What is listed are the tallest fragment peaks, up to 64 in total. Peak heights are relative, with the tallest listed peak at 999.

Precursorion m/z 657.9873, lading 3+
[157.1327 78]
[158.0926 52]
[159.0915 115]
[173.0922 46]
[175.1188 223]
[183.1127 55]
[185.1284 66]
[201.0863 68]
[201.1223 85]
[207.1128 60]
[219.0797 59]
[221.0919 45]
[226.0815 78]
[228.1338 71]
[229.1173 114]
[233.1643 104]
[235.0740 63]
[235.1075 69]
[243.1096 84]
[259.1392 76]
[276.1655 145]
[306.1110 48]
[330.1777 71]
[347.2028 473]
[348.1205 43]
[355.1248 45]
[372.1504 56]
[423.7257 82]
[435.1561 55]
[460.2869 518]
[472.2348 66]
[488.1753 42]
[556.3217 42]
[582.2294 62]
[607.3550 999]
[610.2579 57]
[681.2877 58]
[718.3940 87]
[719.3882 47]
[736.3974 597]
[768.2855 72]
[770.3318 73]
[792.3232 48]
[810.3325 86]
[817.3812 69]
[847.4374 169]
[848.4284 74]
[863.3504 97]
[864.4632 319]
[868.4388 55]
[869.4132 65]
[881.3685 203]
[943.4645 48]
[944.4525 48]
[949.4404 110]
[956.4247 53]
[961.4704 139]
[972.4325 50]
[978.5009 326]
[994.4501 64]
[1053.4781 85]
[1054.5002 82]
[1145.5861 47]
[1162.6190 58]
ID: LDFSM(ox)AEALNQEFLATR 99%
Modifications: oxidation on M5
Formula: C86H134N22O29S
Theoretical neutral mass: 1970.9408 Da
Precursor error: -0.4 ppm
Explained intensity: 79%
Neutral mass: 1970.940 Da
Order not fixed by the main ion series: L1-D2, F3-M5
Ions assigned: 175.1188 -> y1 +R | 276.1655 -> y2 +T | 347.2028 -> y3 +A | 460.2869 -> y4 +L | 607.3550 -> y5 +F | 736.3974 -> y6 +E | 864.4632 -> y7 +Q | 978.5009 -> y8 +N | 1162.6190 -> y10 +AL | 229.1173 -> b2 +LD | 610.2579 -> b5 +FSM(ox) | 681.2877 -> b6 +A | 810.3325 -> b7 +E | 881.3685 -> b8 +A | 994.4501 -> b9 +L | 158.0926 -> y1-NH3 | 259.1392 -> y2-NH3 | 330.1777 -> y3-NH3 | 718.3940 -> y6-H2O | 847.4374 -> y7-NH3 | 423.7257 -> y7-H2O(2+) | 961.4704 -> y8-NH3 | 1145.5861 -> y10-NH3 | 792.3232 -> b7-H2O | 863.3504 -> b8-H2O | 201.1223 -> a2 | 157.1327 -> int. AL-CO | 173.0922 -> int. AT | 185.1284 -> int. AL | 201.0863 -> int. AE | 207.1128 -> int. FS-CO | 219.0797 -> int. M(ox)A | 228.1338 -> int. LN | 235.0740 -> int. SM(ox) | 235.1075 -> int. FS | 243.1096 -> int. NQ | 306.1110 -> int. SM(ox)A | 348.1205 -> int. M(ox)AE | 372.1504 -> int. NQE | 435.1561 -> int. SM(ox)AE

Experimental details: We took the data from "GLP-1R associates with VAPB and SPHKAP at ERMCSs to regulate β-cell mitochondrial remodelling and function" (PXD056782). Sampled organism(s): Rattus norvegicus. Proteins were cut into peptides with trypsin. How were the spectra acquired? On Q Exactive, using HCD.